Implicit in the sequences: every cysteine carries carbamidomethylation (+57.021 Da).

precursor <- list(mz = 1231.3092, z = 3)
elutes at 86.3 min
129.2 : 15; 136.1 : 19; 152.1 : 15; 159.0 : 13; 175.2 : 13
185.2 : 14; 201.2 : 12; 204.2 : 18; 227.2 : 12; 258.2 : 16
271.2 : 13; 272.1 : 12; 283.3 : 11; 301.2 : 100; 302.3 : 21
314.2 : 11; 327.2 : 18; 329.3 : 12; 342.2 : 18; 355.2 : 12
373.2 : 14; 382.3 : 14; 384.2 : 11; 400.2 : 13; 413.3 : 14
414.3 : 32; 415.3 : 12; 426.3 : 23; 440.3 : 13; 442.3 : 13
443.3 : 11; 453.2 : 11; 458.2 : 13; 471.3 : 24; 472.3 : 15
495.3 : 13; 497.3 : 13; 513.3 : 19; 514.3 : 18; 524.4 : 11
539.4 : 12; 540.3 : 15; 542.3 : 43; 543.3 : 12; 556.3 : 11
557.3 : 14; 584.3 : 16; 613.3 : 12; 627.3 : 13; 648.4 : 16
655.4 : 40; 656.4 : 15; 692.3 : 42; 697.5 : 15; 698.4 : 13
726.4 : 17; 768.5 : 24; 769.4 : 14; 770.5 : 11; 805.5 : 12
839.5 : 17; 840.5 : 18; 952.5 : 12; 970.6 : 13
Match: AAEGAAAIIAIGSCSAWGGVAAAGVNPTGAVSLQEVLPGK [fairly confident]
Cleavages seen: 13 of 39
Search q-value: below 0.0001
Protein: Hydrogenase-2 small chain (hybO, P69743)
Organism: Escherichia coli
Neutral mass: 3690.906 Da
Explained peaks: y1-H2O (129.2), imm W (159.0), y2 (204.2), y3 (301.2), b5 (400.2), y4 (414.3), y4 M+1 (415.3), b6-H2O (453.2), b6 (471.3), y5 (513.3), b7 (542.3), b7 M+1 (543.3), a8 (627.3), b8 (655.4), b8 M+1 (656.4), b9 (768.5), b9 M+1 (769.4), y7 (770.5), b10 (839.5), b11 (952.5), y9 (970.6)

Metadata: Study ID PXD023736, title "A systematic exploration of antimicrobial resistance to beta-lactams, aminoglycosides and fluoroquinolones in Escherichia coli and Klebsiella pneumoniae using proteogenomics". This one is from Escherichia coli. The proteins had been digested by trypsin. How were the spectra acquired? On Orbitrap Fusion Lumos, using HCD. Fragment m/z values are accurate only to about 0.5.